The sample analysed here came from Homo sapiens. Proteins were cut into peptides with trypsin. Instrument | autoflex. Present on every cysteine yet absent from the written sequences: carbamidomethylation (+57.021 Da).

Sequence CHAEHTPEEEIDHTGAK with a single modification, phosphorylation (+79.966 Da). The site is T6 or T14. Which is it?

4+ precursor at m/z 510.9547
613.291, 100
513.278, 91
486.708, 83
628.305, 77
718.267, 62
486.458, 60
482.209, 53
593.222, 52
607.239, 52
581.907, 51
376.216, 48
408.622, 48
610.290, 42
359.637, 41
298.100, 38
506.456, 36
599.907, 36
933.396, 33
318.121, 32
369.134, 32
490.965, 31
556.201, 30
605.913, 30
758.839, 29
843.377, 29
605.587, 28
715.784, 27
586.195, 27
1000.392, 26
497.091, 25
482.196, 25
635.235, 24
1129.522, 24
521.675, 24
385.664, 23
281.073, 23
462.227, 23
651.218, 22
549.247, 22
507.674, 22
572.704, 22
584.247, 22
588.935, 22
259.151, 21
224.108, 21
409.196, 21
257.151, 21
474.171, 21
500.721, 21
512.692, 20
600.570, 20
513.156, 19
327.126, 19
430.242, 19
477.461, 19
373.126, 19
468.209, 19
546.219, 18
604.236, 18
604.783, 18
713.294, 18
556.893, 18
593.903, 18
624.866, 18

With the modification on T6 there is a fit to y5 at 513.278, y11++ at 613.291 and y6 at 628.305; with it on T14 there is not. Site: T6. Peptide: CHAEHT[Phospho]PEEEIDHTGAK.

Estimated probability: 99%
Fragment annotation:
- b2, 298.100
- b5++, 318.121
- b6-H3PO4++, 359.637
- b3, 369.134
- y4, 376.216
- b6++, 408.622
- y11+++, 409.196
- parent-H3PO4++++, 486.458
- parent-H3PO4++++ 13C, 486.708
- parent-H2O++++, 506.456
- y5, 513.278
- b8++, 521.675
- y15+++, 581.907
- b9++, 586.195
- y11-NH3++, 604.783
- a5, 607.239
- y6-H2O, 610.290
- y11++, 613.291
- y6, 628.305
- b5, 635.235
- int. PEEEID, 713.294
- b12-H3PO4++, 715.784
- b6-H3PO4, 718.267